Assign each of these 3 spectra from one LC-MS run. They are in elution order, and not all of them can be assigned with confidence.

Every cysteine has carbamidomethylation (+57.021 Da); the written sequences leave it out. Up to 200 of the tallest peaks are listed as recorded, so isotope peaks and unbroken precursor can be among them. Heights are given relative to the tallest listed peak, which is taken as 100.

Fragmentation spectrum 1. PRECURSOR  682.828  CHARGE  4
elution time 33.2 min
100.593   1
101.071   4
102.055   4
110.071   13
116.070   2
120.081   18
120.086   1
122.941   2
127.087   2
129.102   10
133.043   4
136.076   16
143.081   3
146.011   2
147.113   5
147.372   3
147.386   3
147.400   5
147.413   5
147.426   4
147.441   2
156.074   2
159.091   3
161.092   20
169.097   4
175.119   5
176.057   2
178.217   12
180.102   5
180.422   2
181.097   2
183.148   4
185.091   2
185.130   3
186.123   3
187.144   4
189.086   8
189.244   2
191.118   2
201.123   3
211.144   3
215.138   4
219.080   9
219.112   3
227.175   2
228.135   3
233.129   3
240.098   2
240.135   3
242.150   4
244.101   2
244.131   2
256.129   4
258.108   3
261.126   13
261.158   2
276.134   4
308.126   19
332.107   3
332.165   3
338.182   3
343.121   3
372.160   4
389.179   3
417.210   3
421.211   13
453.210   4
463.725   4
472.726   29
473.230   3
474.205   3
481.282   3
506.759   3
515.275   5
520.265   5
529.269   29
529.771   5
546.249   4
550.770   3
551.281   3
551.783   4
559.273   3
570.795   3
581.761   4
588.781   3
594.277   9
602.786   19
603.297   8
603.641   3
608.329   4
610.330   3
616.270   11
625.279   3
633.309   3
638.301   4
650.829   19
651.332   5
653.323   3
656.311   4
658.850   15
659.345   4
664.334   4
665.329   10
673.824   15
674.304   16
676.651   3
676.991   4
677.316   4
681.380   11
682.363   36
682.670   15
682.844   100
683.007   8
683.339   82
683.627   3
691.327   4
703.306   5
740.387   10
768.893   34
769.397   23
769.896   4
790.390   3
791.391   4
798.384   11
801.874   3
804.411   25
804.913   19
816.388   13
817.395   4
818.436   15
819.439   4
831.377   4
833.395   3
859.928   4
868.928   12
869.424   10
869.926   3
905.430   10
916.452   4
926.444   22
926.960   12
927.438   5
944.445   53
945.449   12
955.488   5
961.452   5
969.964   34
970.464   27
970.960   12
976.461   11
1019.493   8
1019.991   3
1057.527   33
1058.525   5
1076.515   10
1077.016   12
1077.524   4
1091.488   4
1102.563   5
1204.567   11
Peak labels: 175.12 is y_1 | 818.44 is y_7 | 955.49 is y_8 | 1102.56 is y_9 | 551.78 is y_9++ | 608.33 is y_10++ | 658.85 is y_11++ | 740.39 is y_12++ | 768.89 is y_13++ | 804.41 is y_14++ | 868.93 is y_15++ | 926.44 is y_16++ | 969.96 is y_17++ | 1019.49 is y_18++ | 1076.52 is y_19++ | 189.09 is b_2 | 691.33 is b_7 | 790.39 is b_8 | 859.93 is y_15-H2O++ | 961.45 is y_17-NH3++ | 258.11 is b_3-H2O | 559.27 is b_6-H2O | 674.30 is b_7-NH3 | 161.09 is a_2 | 332.11 is int SDE | 102.06 is immonium E | 110.07 is immonium H | 120.08 is immonium F | 136.08 is immonium Y | 659.35 is y_11++ 13C | 769.40 is y_13++ 13C | 769.90 is y_13++ 13C2 | 804.91 is y_14++ 13C | 819.44 is y_7 13C | 869.42 is y_15++ 13C | 869.93 is y_15++ 13C2 | 926.96 is y_16++ 13C | 970.46 is y_17++ 13C | 970.96 is y_17++ 13C2 | 1019.99 is y_18++ 13C | 1077.02 is y_19++ 13C | 1077.52 is y_19++ 13C2
Interpretation: TSSSTINVSDEAGYTIFHHAALHNR
Confidence in the match: fairly high

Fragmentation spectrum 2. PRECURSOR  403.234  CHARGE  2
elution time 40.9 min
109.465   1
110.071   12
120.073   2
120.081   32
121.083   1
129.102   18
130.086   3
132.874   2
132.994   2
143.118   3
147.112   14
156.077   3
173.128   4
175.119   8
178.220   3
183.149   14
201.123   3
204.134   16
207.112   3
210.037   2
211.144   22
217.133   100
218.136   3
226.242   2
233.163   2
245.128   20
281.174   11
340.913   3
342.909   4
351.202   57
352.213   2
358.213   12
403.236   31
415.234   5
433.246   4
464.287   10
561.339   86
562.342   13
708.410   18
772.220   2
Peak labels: -
Interpretation: no confident match

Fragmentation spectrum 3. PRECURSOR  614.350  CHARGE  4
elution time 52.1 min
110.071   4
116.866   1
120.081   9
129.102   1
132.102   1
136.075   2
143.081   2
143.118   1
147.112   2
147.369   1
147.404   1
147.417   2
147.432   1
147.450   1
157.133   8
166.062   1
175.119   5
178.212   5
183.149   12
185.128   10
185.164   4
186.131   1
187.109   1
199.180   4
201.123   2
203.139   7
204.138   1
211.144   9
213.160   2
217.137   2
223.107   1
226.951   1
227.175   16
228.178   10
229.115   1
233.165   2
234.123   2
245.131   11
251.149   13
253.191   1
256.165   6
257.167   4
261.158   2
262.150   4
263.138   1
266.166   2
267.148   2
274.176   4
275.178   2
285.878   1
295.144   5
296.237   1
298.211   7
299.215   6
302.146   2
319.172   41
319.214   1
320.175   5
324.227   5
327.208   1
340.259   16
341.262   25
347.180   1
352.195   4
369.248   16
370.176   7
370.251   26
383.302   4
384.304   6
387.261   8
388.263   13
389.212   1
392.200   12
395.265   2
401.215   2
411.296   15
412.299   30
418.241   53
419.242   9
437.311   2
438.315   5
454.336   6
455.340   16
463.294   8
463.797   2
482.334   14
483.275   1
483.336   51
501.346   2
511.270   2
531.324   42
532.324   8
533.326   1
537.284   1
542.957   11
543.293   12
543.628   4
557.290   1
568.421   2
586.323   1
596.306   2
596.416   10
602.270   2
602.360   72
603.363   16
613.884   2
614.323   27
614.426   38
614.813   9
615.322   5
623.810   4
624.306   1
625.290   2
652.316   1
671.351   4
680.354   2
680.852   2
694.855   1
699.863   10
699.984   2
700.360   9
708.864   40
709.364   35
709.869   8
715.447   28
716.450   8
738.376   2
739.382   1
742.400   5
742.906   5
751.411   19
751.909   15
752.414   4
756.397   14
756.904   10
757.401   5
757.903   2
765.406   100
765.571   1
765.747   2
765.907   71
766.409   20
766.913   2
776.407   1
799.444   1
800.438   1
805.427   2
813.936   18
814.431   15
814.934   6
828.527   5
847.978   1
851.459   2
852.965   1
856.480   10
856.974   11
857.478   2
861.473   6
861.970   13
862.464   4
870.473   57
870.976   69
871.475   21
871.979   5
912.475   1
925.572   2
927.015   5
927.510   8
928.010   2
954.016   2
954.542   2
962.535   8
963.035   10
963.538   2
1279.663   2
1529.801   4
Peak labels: -
Interpretation: no reliable match

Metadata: Recorded with HCD fragmentation (instrument: Orbitrap Fusion ETD). These are synthetic peptides, not a digest.